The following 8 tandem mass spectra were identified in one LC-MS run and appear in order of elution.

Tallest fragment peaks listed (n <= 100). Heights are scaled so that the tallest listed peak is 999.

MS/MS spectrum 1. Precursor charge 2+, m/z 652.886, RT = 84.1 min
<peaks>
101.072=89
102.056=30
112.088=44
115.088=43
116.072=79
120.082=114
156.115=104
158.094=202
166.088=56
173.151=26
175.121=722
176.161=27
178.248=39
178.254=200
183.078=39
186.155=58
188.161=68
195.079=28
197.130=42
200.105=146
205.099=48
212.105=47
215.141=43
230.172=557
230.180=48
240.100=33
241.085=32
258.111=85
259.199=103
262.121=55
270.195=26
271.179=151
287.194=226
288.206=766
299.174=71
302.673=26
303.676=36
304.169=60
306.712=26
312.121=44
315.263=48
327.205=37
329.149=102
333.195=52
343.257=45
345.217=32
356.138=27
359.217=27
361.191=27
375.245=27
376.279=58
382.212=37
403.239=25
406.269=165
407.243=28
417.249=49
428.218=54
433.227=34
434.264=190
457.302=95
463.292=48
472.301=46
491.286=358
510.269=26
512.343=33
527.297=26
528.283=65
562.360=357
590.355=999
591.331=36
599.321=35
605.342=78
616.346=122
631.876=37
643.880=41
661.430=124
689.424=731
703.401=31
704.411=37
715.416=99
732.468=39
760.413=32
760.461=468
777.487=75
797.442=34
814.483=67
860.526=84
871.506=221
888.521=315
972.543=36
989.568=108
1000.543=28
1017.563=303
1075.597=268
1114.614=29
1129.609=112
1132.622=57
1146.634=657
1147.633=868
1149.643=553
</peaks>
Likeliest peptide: [TMT6plex]-GFGVVAQEIR
Conf.: very strong, 99%
Mods: a TMT 6/10/11-plex tag on the N-terminus
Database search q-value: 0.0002
Taxon: Desulfitobacterium hafniense
Stretches of unproven order: none
Explained peaks: 175.121: y1 | 288.206: y2 | 417.249: y3 | 616.346: y5 | 715.416: y6 | 814.483: y7 | 871.506: y8 | 287.194: b1 | 434.264: b2 | 491.286: b3 | 590.355: b4 | 689.424: b5 | 760.461: b6 | 888.521: b7 | 1017.563: b8 | 158.094: y1-NH3 | 270.195: y2-H2O | 271.179: y2-NH3 | 527.297: y4-H2O | 528.283: y4-NH3 | 599.321: y5-NH3 | 1000.543: b8-NH3 | 259.199: a1 | 406.269: a2 | 463.292: a3 | 562.360: a4 | 661.430: a5 | 732.468: a6 | 860.526: a7 | 989.568: a8 | 643.880: precursor-H2O^2 | 200.105: int(AQ) | 205.099: int(FG) | 240.100: int(QE-H2O) | 258.111: int(QE) | 299.174: int(VAQ) | 304.169: int(FGV) | 327.205: int(GVVA) | 329.149: int(AQE) | 403.239: int(FGVV) | 428.218: int(VAQE) | 101.072: Imm-Q | 102.056: Imm-E | 112.088: Imm-R-NH3 | 120.082: Imm-F | 230.172: tag ion

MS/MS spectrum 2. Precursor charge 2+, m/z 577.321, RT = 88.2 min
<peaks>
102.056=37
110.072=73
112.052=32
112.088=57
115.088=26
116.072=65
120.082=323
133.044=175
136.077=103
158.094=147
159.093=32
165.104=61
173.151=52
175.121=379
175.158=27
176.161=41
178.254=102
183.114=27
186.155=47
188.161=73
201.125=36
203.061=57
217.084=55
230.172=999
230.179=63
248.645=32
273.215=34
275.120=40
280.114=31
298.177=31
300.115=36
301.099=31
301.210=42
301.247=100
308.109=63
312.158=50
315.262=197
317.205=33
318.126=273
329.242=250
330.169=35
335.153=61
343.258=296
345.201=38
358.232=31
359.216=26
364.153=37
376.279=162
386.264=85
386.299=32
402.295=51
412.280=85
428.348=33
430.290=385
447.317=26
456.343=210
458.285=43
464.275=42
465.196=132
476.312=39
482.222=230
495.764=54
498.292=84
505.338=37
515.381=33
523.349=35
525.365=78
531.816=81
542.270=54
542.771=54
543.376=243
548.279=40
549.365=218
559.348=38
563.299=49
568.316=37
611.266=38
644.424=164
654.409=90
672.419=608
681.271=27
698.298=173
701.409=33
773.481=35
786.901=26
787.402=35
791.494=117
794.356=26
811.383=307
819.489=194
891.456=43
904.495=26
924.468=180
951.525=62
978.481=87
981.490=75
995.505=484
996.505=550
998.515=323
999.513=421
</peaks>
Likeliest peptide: [TMT6plex]-LLSEFC[Carbamidomethyl]R
Conf.: very strong, 99%
Mods: a TMT 6/10/11-plex tag on the N-terminus and carbamidomethylation on C6
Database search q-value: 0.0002
Taxon: Desulfitobacterium hafniense
Stretches of unproven order: none
Explained peaks: 175.121: y1 | 335.153: y2 | 482.222: y3 | 611.266: y4 | 698.298: y5 | 811.383: y6 | 343.258: b1 | 456.343: b2 | 543.376: b3 | 672.419: b4 | 819.489: b5 | 158.094: y1-NH3 | 318.126: y2-NH3 | 465.196: y3-NH3 | 681.271: y5-NH3 | 794.356: y6-NH3 | 525.365: b3-H2O | 654.409: b4-H2O | 315.262: a1 | 428.348: a2 | 515.381: a3 | 644.424: a4 | 791.494: a5 | 568.316: precursor-H2O^2 | 312.158: int(LSE-H2O) | 330.169: int(LSE) | 364.153: int(SEF) | 102.056: Imm-E | 112.088: Imm-R-NH3 | 120.082: Imm-F | 133.044: Imm-C(cam) | 230.172: tag ion

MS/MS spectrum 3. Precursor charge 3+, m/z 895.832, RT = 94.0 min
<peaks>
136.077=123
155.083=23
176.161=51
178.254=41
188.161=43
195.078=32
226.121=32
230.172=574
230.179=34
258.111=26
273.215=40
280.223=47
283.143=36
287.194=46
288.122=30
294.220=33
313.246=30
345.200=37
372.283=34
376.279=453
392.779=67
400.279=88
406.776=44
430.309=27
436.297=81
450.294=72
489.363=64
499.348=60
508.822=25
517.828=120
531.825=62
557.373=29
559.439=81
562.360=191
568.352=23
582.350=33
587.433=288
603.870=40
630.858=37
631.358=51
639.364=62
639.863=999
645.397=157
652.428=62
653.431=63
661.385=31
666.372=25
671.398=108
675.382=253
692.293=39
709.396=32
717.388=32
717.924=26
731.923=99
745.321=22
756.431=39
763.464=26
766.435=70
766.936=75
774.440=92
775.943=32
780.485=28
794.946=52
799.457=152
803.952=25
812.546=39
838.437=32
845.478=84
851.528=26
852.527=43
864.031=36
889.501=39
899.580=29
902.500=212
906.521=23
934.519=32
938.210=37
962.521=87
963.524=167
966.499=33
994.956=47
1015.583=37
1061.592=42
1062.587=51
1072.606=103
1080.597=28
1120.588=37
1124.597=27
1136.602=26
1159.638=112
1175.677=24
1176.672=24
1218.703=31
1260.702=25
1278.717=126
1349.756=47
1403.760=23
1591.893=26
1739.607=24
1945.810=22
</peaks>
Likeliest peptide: [TMT6plex]-K[TMT6plex]PQSYTDALSGLGAEM[Oxidation]WK[TMT6plex]
Conf.: very strong, 99%
Mods: a TMT 6/10/11-plex tag on the N-terminus, a TMT 6/10/11-plex tag on K1, oxidation on M16 and a TMT 6/10/11-plex tag on K18
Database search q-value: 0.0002
Taxon: Desulfitobacterium hafniense
Stretches of unproven order: P2-Q3, G13-A14
Explained peaks: 376.279: y1 | 562.360: y2 | 709.396: y3 | 838.437: y4 | 966.499: y6 | 1136.602: y8 | 587.433: b1 | 294.220: b1^2 | 812.546: b3 | 406.776: b3^2 | 899.580: b4 | 450.294: b4^2 | 531.825: b5^2 | 582.350: b6^2 | 1278.717: b7 | 639.863: b7^2 | 1349.756: b8 | 675.382: b8^2 | 731.923: b9^2 | 803.952: b11^2 | 645.397: y3-CH4SO | 774.440: y4-CH4SO | 845.478: y5-CH4SO | 902.500: y6-CH4SO | 1015.583: y7-CH4SO | 1072.606: y8-CH4SO | 1159.638: y9-CH4SO | 1260.702: b7-H2O | 630.858: b7-H2O^2 | 666.372: b8-H2O^2 | 766.435: b10-H2O^2 | 794.946: b11-H2O^2 | 559.439: a1 | 226.121: int(PQ) | 258.111: int(GAE) | 288.122: int(TDA) | 692.293: int(PQSYTD) | 136.077: Imm-Y | 230.172: tag ion | 631.358: b7-H2O^2 iso1 | 766.936: b10-H2O^2 iso1

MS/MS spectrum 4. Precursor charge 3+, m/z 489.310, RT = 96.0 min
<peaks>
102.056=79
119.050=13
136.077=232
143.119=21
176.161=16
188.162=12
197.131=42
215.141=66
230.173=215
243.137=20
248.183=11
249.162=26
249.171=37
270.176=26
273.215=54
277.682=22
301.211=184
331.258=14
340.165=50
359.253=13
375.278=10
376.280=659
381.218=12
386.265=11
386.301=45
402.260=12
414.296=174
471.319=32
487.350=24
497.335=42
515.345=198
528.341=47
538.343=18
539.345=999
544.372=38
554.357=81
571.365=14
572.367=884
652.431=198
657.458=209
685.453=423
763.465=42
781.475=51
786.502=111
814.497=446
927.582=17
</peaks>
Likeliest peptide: [TMT6plex]-ALTGLEIYK[TMT6plex]
Conf.: very strong, 99%
Mods: a TMT 6/10/11-plex tag on the N-terminus and a TMT 6/10/11-plex tag on K9
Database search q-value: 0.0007
Taxon: Desulfitobacterium hafniense
Stretches of unproven order: none
Explained peaks: 376.280: y1 | 539.345: y2 | 270.176: y2^2 | 652.431: y3 | 781.475: y4 | 301.211: b1 | 414.296: b2 | 515.345: b3 | 572.367: b4 | 685.453: b5 | 814.497: b6 | 927.582: b7 | 359.253: y1-NH3 | 763.465: y4-H2O | 497.335: b3-H2O | 554.357: b4-H2O | 273.215: a1 | 386.301: a2 | 487.350: a3 | 544.372: a4 | 657.458: a5 | 786.502: a6 | 197.131: int(LT-H2O) | 215.141: int(LT) | 243.137: int(LE) | 102.056: Imm-E | 136.077: Imm-Y | 230.173: tag ion

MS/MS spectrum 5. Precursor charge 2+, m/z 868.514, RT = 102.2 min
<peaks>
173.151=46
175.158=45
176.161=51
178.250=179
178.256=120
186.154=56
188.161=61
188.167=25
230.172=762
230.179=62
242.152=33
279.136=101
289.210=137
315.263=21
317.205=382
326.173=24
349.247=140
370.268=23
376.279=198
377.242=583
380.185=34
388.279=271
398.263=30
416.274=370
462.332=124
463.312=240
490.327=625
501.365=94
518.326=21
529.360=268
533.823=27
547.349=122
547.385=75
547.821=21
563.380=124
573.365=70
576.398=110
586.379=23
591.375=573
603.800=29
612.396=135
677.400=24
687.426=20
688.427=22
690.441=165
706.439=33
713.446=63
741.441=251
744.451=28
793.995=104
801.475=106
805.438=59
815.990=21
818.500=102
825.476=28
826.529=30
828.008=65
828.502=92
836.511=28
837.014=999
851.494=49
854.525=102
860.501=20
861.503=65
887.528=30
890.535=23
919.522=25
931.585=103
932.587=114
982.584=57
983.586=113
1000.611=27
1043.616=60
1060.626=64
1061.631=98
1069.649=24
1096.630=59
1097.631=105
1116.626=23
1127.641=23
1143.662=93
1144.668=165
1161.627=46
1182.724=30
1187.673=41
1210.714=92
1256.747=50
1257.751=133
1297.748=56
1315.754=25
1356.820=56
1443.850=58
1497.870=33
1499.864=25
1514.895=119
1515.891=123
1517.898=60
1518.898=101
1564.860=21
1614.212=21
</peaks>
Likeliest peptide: [TMT6plex]-SVLM[Oxidation]EIQNLSK[TMT6plex]
Conf.: very strong, 99%
Mods: a TMT 6/10/11-plex tag on the N-terminus, oxidation on M4 and a TMT 6/10/11-plex tag on K11
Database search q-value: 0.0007
Taxon: Desulfitobacterium hafniense
Stretches of unproven order: none
Explained peaks: 376.279: y1 | 463.312: y2 | 576.398: y3 | 690.441: y4 | 818.500: y5 | 931.585: y6 | 1060.626: y7 | 317.205: b1 | 416.274: b2 | 529.360: b3 | 805.438: b5 | 801.475: y5-NH3 | 1143.662: y8-CH4SO | 1256.747: y9-CH4SO | 398.263: b2-H2O | 612.396: b4-CH4SO | 741.441: b5-CH4SO | 854.525: b6-CH4SO | 982.584: b7-CH4SO | 1096.630: b8-CH4SO | 289.210: a1 | 388.279: a2 | 501.365: a3 | 836.511: precursor-CH4SO^2 | 230.172: tag ion | 932.587: y6 iso1

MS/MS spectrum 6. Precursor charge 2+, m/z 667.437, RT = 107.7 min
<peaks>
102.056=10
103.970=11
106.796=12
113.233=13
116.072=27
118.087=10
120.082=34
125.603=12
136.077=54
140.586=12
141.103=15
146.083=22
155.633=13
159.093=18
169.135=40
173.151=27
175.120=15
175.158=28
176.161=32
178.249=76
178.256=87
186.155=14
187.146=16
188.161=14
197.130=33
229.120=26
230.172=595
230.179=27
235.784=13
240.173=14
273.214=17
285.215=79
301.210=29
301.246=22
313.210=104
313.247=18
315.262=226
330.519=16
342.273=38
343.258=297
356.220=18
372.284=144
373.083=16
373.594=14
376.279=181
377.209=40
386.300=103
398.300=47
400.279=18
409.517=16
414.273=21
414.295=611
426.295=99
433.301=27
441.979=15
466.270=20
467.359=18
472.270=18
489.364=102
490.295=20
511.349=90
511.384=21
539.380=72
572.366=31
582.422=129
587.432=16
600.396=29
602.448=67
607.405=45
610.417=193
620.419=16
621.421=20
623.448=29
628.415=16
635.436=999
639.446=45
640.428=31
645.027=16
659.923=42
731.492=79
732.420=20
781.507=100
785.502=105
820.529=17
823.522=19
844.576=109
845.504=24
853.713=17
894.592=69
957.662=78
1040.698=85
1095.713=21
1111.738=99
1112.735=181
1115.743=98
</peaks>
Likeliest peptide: [TMT6plex]-M[Oxidation]LIIELK[TMT6plex]
Conf.: strong, 90%
Mods: a TMT 6/10/11-plex tag on the N-terminus, oxidation on M1 and a TMT 6/10/11-plex tag on K7
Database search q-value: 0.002
Taxon: Desulfitobacterium hafniense
Stretches of unproven order: I4-E5
Explained peaks: 376.279: y1 | 489.364: y2 | 731.492: y4 | 844.576: y5 | 957.662: y6 | 377.209: b1 | 490.295: b2 | 845.504: b5 | 600.396: y3-H2O | 426.295: b2-CH4SO | 539.380: b3-CH4SO | 781.507: b5-CH4SO | 894.592: b6-CH4SO | 635.436: precursor-CH4SO^2 | 102.056: Imm-E | 230.172: tag ion

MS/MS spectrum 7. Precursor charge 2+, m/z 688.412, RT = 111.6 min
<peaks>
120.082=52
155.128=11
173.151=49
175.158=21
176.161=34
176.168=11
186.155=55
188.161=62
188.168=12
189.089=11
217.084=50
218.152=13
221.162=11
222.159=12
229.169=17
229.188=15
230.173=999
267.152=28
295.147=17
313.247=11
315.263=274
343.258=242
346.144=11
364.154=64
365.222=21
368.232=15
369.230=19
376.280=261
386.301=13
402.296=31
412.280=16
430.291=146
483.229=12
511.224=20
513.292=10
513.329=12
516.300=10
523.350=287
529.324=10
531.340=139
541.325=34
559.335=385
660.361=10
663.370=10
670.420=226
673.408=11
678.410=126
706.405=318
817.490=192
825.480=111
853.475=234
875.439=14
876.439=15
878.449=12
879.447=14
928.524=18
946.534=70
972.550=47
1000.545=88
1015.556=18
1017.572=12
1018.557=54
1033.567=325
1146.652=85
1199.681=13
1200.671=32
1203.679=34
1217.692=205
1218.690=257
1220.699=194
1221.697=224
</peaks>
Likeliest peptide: [TMT6plex]-ISEFFFK[TMT6plex]
Conf.: very strong, 99%
Mods: a TMT 6/10/11-plex tag on the N-terminus and a TMT 6/10/11-plex tag on K7
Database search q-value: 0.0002
Taxon: Desulfitobacterium hafniense
Stretches of unproven order: none
Explained peaks: 376.280: y1 | 523.350: y2 | 670.420: y3 | 817.490: y4 | 946.534: y5 | 1033.567: y6 | 343.258: b1 | 430.291: b2 | 559.335: b3 | 706.405: b4 | 853.475: b5 | 1000.545: b6 | 928.524: y5-H2O | 1015.556: y6-H2O | 412.280: b2-H2O | 541.325: b3-H2O | 315.263: a1 | 402.296: a2 | 531.340: a3 | 678.410: a4 | 825.480: a5 | 972.550: a6 | 189.089: int(SE-CO) | 217.084: int(SE) | 267.152: int(FF-CO) | 295.147: int(FF) | 346.144: int(SEF-H2O) | 364.154: int(SEF) | 511.224: int(SEFF) | 120.082: Imm-F | 230.173: tag ion

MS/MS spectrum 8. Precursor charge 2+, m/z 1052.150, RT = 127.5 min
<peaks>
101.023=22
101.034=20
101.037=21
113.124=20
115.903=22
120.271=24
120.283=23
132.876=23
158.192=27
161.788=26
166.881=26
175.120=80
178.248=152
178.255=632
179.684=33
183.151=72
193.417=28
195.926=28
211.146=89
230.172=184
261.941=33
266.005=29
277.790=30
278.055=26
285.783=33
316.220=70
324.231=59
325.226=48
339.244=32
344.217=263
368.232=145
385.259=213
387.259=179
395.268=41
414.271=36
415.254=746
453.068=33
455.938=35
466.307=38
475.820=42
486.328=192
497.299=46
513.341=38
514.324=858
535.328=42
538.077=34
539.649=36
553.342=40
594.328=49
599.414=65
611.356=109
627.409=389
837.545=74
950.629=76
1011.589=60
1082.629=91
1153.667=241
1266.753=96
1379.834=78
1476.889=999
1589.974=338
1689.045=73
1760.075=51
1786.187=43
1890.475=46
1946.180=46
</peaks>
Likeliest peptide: [TMT6plex]-NAVLPLIAASLLSPEPIR
Conf.: very strong, 99%
Mods: a TMT 6/10/11-plex tag on the N-terminus
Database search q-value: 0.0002
Taxon: Desulfitobacterium hafniense
Stretches of unproven order: S10-S13, P14-E15, P16-I17
Explained peaks: 175.120: y1 | 385.259: y3 | 611.356: y5 | 1011.589: y9 | 1082.629: y10 | 1153.667: y11 | 1266.753: y12 | 1379.834: y13 | 1476.889: y14 | 1689.045: y16 | 1760.075: y17 | 344.217: b1 | 415.254: b2 | 514.324: b3 | 627.409: b4 | 837.545: b6 | 950.629: b7 | 368.232: y3-NH3 | 594.328: y5-NH3 | 497.299: b3-NH3 | 316.220: a1 | 387.259: a2 | 486.328: a3 | 599.414: a4 | 183.151: int(LP-CO) | 211.146: int(LP) | 324.231: int(LPL) | 395.268: int(PLIA) | 466.307: int(PLIAA) | 553.342: int(PLIAAS) | 230.172: tag ion

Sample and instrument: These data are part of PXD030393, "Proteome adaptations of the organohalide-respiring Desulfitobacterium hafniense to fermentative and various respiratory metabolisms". Taxonomy: Desulfitobacterium hafniense DCB-2. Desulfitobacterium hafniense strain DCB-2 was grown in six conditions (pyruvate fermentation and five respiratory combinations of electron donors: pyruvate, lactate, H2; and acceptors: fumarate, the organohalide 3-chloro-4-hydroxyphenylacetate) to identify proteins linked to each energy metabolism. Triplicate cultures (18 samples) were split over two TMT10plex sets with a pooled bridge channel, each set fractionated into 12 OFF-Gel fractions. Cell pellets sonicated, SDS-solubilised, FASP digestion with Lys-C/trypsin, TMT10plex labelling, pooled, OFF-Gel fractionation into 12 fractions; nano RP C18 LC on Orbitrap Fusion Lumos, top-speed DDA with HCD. The sample: strain: DCB-2; material: cells; extract: OFF-Gel peptide fraction; fraction: 07. For digestion, trypsin was used. Instrument: Orbitrap Fusion Lumos, HCD.